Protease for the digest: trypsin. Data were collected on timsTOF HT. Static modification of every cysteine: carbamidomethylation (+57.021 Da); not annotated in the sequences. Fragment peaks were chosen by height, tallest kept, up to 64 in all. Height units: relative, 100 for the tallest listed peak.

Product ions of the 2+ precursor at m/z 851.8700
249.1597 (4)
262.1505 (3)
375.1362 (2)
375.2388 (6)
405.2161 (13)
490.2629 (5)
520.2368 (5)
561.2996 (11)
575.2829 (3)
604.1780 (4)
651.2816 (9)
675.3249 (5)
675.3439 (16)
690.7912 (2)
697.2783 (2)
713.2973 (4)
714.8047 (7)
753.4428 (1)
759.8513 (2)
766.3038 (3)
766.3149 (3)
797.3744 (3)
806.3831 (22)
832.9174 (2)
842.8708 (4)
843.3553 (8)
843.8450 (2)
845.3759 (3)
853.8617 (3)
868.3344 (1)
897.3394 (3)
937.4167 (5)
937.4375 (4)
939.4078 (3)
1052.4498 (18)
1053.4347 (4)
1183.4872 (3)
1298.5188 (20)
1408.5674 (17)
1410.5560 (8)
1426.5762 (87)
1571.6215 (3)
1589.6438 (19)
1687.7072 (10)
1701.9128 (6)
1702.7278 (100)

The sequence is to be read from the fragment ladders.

Converting the precursor at m/z 851.8700 (2+) to neutral mass gives 1701.725 Da.

y ladder from the C-terminus, baseline water + proton = 19.018:
y2 262.1505: +243.1327 = a gap (could be D + K, or R + S, in either order)
y3 375.2388: +113.0883 = L/I
y4 490.2629: +115.0241 = D
y5 561.2996: +71.0367 = A
y6 675.3439: +114.0443 = N
y7 806.3831: +131.0392 = M
y8 937.4167: +131.0336 = M
y9 1052.4498: +115.0331 = D
y10 1183.4872: +131.0374 = M
y11 1298.5188: +115.0316 = tentatively D
y12 1426.5762: +128.0574 = Q
y13 1589.6438: +163.0676 = Y
The last y ion falls 113.09 short of MH+, which corresponds to L/I

b ions read from the N-terminal end; the starting point is a proton (1.007):
b? 405.2161: +404.2088 = an unassigned stretch
b? 520.2368: +115.0207 = tentatively D
b? 651.2816: +131.0448 = M
b? 766.3038: +115.0222 = D
b? 897.3394: +131.0356 = M

Together the steps give LYQ<gap 115.0207>MDMMNADL<gap 243.1327>, with each open stretch written as its mass. Any L could be I.

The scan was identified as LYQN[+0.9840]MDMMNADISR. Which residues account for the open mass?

The gap of 115.0207 is N[+0.9840], calculated 115.027.
The gap of 243.1327 is SR, calculated 243.133.
Whole peptide: calculated 1701.716 Da, measured 1701.725.

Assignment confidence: near certain
Matched peaks:
a2 249.1597
y2 262.1505
internal-QN[+0.9840]M 375.1362
y3 375.2388
b3 405.2161
y4 490.2629
b4 520.2368
y5 561.2996
b5 651.2816
y6 675.3439
b6 766.3038
y7 806.3831
p-H2O(2+) 842.8708
p-NH3(2+) 843.3553
b7 897.3394
y8 937.4167
y9 1052.4498
y10 1183.4872
y11 1298.5188
y12-H2O 1408.5674
y12 1426.5762
y13-H2O 1571.6215
y13 1589.6438
p 1702.7278